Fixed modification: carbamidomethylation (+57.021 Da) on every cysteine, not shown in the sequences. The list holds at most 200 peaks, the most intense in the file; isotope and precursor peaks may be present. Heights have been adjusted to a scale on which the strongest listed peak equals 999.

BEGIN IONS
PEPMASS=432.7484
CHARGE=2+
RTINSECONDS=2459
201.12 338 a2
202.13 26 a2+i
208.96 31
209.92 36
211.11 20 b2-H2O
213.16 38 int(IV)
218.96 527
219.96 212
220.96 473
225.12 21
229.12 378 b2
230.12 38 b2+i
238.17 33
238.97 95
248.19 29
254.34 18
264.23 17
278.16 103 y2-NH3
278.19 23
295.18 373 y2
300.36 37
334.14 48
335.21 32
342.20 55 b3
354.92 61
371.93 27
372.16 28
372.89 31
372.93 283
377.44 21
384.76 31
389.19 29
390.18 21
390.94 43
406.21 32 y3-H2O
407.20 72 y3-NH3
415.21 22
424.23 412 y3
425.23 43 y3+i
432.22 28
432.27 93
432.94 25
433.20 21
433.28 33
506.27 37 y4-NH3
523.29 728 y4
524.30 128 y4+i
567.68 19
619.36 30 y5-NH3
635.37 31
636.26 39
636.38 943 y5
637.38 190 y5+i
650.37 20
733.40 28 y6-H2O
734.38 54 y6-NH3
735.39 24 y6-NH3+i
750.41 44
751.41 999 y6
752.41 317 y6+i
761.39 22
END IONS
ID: IDIVENR(+6.02)
Confidence in the match: 99%
Runners-up: none found
Elemental formula: C30[13C]6H63N11O13 | Organism: Homo sapiens | Observed mass: 863.482 Da | Order taken from the database: N6-R7

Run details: The origin of the sample is Homo sapiens. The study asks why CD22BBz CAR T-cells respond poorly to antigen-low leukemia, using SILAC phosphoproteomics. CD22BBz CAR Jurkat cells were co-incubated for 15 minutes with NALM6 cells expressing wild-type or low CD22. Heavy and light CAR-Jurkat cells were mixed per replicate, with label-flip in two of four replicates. The sample: strain: Jurkat (CD22BBz CAR clone) co-incubated with NALM6; material: cells; time: 15 min co-incubation; extract: phosphopeptides (TiO2 and Fe-NTA enrichment); fraction: high pH fraction 11. Proteins were digested with trypsin. These are HCD spectra acquired on Q Exactive HF-X.